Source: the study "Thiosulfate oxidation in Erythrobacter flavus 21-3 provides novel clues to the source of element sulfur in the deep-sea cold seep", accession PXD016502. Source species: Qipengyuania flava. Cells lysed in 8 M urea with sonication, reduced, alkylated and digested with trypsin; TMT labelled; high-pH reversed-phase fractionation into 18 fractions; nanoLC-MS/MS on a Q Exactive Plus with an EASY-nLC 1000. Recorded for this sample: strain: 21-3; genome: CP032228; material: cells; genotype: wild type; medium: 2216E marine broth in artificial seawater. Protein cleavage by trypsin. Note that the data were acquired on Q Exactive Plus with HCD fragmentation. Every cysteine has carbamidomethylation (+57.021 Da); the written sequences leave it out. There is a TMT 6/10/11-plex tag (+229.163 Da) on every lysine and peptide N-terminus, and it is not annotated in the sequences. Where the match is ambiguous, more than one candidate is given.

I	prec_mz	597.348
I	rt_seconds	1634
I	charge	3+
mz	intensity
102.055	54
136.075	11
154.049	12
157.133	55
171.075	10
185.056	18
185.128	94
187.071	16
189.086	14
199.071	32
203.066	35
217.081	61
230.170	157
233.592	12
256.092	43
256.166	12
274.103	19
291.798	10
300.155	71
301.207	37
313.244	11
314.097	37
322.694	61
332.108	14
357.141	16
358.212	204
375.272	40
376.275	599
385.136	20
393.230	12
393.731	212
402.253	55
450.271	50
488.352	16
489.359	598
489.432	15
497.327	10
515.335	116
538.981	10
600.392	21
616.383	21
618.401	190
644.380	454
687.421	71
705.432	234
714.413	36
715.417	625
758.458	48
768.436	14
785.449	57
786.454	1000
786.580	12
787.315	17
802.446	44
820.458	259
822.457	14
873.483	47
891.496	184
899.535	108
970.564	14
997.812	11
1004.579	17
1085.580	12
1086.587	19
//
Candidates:
- ATLEAALADSELK (prob. 99%)
Modifications: only the fixed ones; Chemical formula: C73[13C]8H138N16[15N]2O26; Matched intensity: 86%; Protein match: Response regulator (phyR, A0A222ESD1); Observed mass: 1789.022 Da; Residues whose order the peaks leave open: none
Ions assigned: [(102.055, "immonium E"), (157.133, "internal AL-CO"), (185.056, "internal DS-H2O"), (185.128, "internal AL"), (187.071, "internal AD"), (189.086, "internal SE-CO"), (199.071, "internal SE-H2O"), (203.066, "internal DS"), (217.081, "internal SE"), (230.170, "intact tag"), (256.092, "internal ADS-H2O"), (256.166, "internal AAL"), (274.103, "internal ADS"), (300.155, "internal LAD"), (301.207, "b1"), (314.097, "internal DSE-H2O"), (332.108, "internal DSE"), (376.275, "y1"), (402.253, "b2"), (489.359, "y2"), (497.327, "b3-H2O"), (515.335, "b3"), (600.392, "y3-H2O"), (616.383, "a4"), (618.401, "y3"), (644.380, "b4"), (687.421, "y4-H2O"), (705.432, "y4"), (715.417, "b5"), (758.458, "a6"), (768.436, "b6-H2O"), (786.454, "b6"), (802.446, "y5-H2O"), (820.458, "y5"), (873.483, "y6-H2O"), (891.496, "y6"), (899.535, "b7"), (1004.579, "y7")]